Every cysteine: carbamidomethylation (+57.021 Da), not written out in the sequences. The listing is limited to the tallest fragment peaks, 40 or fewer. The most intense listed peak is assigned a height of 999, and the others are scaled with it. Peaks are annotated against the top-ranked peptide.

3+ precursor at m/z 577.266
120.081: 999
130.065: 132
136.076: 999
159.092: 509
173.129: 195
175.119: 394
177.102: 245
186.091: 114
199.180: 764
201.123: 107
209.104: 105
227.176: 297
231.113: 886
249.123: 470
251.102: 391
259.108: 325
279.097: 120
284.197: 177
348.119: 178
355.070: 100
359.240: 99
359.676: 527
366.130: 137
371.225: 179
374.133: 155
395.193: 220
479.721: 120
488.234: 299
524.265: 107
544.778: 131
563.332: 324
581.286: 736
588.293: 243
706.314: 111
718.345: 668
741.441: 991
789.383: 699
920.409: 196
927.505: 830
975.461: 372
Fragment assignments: 120.081 imm(F), 136.076 imm(Y), 159.092 imm(W), 173.129 int. SL-CO, 175.119 y1+, 201.123 int. SL, 209.104 int. AH, 249.123 a2+, 251.102 int. YS, 259.108 b2-H2O+, 279.097 int. DY, 348.119 int. DYS-H2O, 359.676 y6++, 366.130 int. DYS, 374.133 b3-H2O+, 395.193 y7++, 479.721 y8-NH3++, 488.234 y8++, 524.265 y4+, 544.778 y9++, 581.286 y5+, 588.293 y10++, 718.345 y6+, 789.383 y7+, 975.461 y8+
Proposed peptide: EFDYSLWAHGAFMR - 0.99
Modified residues: none; Molecular formula: C81H108N20O21S; Theoretical neutral mass: 1728.7719 Da; Explained intensity: 63%; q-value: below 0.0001; Protein: Putative 4-hydroxy-4-methyl-2-oxoglutarate aldolase (FRAAL4659, Q0RGT5); Protein's organism: Frankia alni; Precursor neutral mass: 1728.776 Da; Order not shown by the fragments: E1-Y4, A11-M13

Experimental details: Taxonomy: Frankia alni ACN14a. Sample conditions: strain: ACN14a. For digestion, trypsin was used. Spectra were acquired on Q Exactive.